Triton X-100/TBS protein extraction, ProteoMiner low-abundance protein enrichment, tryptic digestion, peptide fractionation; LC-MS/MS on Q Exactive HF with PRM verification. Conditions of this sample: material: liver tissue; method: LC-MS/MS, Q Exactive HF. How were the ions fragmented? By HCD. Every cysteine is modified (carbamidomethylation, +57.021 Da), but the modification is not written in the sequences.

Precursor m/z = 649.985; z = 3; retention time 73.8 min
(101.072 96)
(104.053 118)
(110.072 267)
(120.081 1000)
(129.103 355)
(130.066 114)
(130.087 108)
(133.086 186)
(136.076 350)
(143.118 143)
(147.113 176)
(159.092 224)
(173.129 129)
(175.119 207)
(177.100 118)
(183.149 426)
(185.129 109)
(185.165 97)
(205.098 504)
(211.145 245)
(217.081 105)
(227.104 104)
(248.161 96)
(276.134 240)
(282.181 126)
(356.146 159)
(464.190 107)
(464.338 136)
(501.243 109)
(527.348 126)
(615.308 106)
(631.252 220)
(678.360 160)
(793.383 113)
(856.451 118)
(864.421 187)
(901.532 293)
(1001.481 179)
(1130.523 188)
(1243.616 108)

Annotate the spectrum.
104.053: M immonium
110.072: H immonium
120.081: F immonium
175.119: y1
177.100: a2
185.129: internal-AI
205.098: b2
276.134: b3
501.243: y9^2
678.360: y6
793.383: y7
864.421: y8
1001.481: y9
1130.523: y10
1243.616: y11

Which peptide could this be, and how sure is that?
FGAAGVMAIEHADFAGVER, probability 99%

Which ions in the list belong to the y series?
y1, y6, y7, y8, y9, y10 and y11.

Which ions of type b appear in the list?
b2 and b3.

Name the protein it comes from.
T-complex protein 1 subunit beta (CCT2, P78371), residues 304 to 322.